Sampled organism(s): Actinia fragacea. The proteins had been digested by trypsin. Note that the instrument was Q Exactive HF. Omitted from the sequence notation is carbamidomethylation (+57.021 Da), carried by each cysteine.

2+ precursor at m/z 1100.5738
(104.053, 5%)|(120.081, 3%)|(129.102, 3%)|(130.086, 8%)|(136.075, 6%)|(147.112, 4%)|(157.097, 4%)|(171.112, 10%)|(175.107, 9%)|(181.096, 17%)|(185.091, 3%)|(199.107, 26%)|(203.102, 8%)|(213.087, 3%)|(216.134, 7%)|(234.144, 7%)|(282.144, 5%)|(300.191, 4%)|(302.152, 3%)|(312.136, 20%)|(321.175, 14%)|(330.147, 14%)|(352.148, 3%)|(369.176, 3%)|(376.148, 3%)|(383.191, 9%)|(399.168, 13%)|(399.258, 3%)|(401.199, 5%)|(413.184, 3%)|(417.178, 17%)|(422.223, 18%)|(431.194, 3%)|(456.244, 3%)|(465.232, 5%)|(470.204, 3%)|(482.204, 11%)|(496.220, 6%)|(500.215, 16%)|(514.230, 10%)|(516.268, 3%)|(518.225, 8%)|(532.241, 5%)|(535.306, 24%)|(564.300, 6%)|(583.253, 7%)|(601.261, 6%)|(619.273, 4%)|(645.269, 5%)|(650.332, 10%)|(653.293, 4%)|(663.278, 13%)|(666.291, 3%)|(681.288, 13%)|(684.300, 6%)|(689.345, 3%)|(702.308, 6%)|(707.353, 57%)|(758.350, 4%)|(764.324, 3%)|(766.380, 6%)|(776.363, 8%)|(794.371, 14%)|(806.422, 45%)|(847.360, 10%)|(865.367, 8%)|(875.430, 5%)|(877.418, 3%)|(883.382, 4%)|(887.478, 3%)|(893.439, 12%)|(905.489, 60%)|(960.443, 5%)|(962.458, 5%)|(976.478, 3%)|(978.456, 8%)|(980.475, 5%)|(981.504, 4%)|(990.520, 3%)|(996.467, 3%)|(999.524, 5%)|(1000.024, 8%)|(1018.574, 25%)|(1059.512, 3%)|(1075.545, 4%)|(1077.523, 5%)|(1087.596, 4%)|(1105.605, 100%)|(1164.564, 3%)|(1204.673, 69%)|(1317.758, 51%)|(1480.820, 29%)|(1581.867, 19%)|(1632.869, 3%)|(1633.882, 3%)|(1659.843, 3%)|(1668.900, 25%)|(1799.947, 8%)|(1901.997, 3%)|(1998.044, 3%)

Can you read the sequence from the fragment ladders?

The neutral mass of the precursor (m/z 1100.5738, 2+) is 2199.133 Da.

Start at 19.018 (water plus a proton) and follow the y series from the C-terminus:
y1 147.112: +128.094 = K
y2 234.144: +87.032 = S
y3 321.175: +87.031 = S
y4 422.223: +101.048 = T
y5 535.306: +113.083 = L/I
y6 650.332: +115.026 = D
y7 707.353: +57.021 = G
y8 806.422: +99.069 = V
y9 905.489: +99.067 = V
y10 1018.574: +113.085 = L/I
y11 1105.605: +87.031 = S
y12 1204.673: +99.068 = V
y13 1317.758: +113.085 = L/I
y14 1480.820: +163.062 = Y
y15 1581.867: +101.047 = T
y16 1668.900: +87.033 = S
y17 1799.947: +131.047 = M
y19 1998.044: +198.097 = a gap, perhaps P + T
Mass difference, last y ion to MH+: 202.10 = a gap, perhaps A + M, or T + T

The b ions, taken from the N-terminus, build up from a proton (1.007):
b2 203.102: +202.095 = a gap, perhaps A + M, or T + T
b4 401.199: +198.097 = a gap, perhaps P + T
b5 532.241: +131.042 = M
b6 619.273: +87.032 = S
b8 883.382: +264.109 = a gap, perhaps T + Y
b9 996.467: +113.085 = L/I

So far the sequence reads {202.095}{198.097}MSTYLVSLVVGDLTSSK, with masses in place of the unread parts. L is written for L/I.

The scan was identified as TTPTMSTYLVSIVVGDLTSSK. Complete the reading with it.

Gap 202.095 -> TT (202.095)
Gap 198.097 -> PT (198.100)
The peptide's calculated mass is 2199.134 Da.

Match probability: 0.99
What each peak is:
- 104.053: Imm-M
- 129.102: y1-H2O
- 130.086: y1-NH3
- 136.075: Imm-Y
- 147.112: y1
- 157.097: internal VG
- 171.112: internal TP-CO
- 175.107: a2
- 181.096: internal TP-H2O
- 185.091: b2-H2O
- 199.107: internal TP
- 203.102: b2
- 216.134: y2-H2O
- 234.144: y2
- 282.144: b3-H2O
- 300.191: internal LVS
- 312.136: internal PTM-H2O
- 321.175: y3
- 330.147: internal PTM
- 352.148: internal STY
- 383.191: b4-H2O
- 399.258: internal VSIV
- 401.199: b4
- 417.178: internal PTMS
- 422.223: y4
- 431.194: internal TPTM
- 465.232: internal STYL
- 514.230: b5-H2O
- 518.225: internal PTMST
- 532.241: b5
- 535.306: y5
- 601.261: b6-H2O
- 619.273: b6
- 650.332: y6
- 681.288: internal PTMSTY
- 689.345: y7-H2O
- 702.308: b7-H2O
- 707.353: y7
- 806.422: y8
- 865.367: b8-H2O
- 883.382: b8
- 887.478: y9-H2O
- 905.489: y9
- 978.456: b9-H2O
- 990.520: y19-H2O++
- 996.467: b9
- 999.524: y19++
- 1000.024: y19++ isotope
- 1018.574: y10
- 1077.523: b10-H2O
- 1087.596: y11-H2O
- 1105.605: y11
- 1164.564: b11-H2O
- 1204.673: y12
- 1317.758: y13
- 1480.820: y14
- 1581.867: y15
- 1668.900: y16
- 1799.947: y17
- 1998.044: y19